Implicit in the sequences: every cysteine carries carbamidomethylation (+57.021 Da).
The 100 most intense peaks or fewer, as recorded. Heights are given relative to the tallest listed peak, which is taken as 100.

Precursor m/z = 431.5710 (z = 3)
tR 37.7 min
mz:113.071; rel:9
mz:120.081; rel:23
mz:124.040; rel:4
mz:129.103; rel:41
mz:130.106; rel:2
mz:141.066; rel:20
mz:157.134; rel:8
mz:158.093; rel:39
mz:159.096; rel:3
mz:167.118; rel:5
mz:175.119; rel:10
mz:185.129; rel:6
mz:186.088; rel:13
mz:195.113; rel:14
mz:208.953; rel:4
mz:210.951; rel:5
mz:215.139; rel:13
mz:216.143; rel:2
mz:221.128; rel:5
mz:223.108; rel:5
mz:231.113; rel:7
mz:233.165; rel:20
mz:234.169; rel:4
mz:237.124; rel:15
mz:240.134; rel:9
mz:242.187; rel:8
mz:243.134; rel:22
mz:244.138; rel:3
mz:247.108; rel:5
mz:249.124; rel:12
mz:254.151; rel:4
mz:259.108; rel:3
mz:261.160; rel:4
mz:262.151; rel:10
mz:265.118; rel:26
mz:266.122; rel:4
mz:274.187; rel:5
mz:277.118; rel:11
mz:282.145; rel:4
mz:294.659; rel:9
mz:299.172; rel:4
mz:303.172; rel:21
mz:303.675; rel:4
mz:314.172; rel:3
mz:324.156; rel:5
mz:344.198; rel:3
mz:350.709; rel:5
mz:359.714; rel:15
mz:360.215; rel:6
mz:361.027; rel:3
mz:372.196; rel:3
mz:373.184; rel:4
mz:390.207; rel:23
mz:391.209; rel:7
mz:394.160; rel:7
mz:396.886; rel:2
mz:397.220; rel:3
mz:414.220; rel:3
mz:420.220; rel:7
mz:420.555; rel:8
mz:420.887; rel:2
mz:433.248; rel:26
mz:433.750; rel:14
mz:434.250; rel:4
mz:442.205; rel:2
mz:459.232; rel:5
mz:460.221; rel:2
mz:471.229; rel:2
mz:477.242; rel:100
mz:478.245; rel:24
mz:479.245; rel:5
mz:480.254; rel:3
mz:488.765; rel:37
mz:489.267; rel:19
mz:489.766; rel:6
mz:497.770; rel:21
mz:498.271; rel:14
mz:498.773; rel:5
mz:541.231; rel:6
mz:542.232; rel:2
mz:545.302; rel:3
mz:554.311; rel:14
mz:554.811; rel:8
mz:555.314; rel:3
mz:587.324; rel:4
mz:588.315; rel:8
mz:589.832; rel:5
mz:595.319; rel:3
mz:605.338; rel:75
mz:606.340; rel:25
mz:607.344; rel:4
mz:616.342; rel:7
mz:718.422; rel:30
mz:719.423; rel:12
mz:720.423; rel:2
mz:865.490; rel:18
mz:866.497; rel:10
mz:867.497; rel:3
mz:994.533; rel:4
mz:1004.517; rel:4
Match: NALEFIKSQSR (99%)
Elemental formula: C56H93N17O18
Precursor mass error: +2.1 ppm
Share of listed intensity explained: 76%
Source protein: C-type lectin domain family 12 member A (CLEC12A, Q5QGZ9)
Position in protein: 175-185
Ion assignments: immonium F = 120.081, int(AL-28) = 157.134, a(2) = 158.093, a(2) isotope = 159.096, y(1) = 175.119, int(AL) = 185.129, b(2) = 186.088, int(LE-28) = 215.139, int(LE-28) isotope = 216.143, int(FI-28) = 233.165, int(FI-28) isotope = 234.169, int(IK) = 242.187, int(LE) = 243.134, int(LE) isotope = 244.138, int(EF-28) = 249.124, int(EF-18) = 259.108, int(FI) = 261.160, y(2) = 262.151, int(EF) = 277.118, b(3)-17 = 282.145, y(5)-17^2+ = 294.659, b(3) = 299.172, y(5)^2+ = 303.172, y(5)^2+ isotope = 303.675, int(ALE) = 314.172, y(6)-18^2+ = 350.709, y(6)^2+ = 359.714, y(6)^2+ isotope = 360.215, y(3)-18 = 372.196, y(3)-17 = 373.184, y(3) = 390.207, y(3) isotope = 391.209, y(7)^2+ = 433.248, y(7)^2+ isotope = 433.750, y(7)^2+ 2nd isotope = 434.250, y(4)-18 = 459.232, y(4)-17 = 460.221, y(4) = 477.242, y(4) isotope = 478.245, y(4) 2nd isotope = 479.245, y(8)-18^2+ = 488.765, y(8)-18^2+ isotope = 489.267, y(8)-18^2+ 2nd isotope = 489.766, y(8)^2+ = 497.770, y(8)^2+ isotope = 498.271, y(8)^2+ 2nd isotope = 498.773, y(9)-18^2+ = 545.302, y(9)^2+ = 554.311, y(9)^2+ isotope = 554.811, y(9)^2+ 2nd isotope = 555.314, y(5)-18 = 587.324, y(5)-17 = 588.315, y(10)^2+ = 589.832, y(5) = 605.338, y(5) isotope = 606.340, y(5) 2nd isotope = 607.344, y(6) = 718.422, y(6) isotope = 719.423, y(6) 2nd isotope = 720.423, y(7) = 865.490, y(7) isotope = 866.497, y(7) 2nd isotope = 867.497, y(8) = 994.533

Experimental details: Sample from Homo sapiens. Peptides were produced with trypsin as the protease. These are HCD spectra.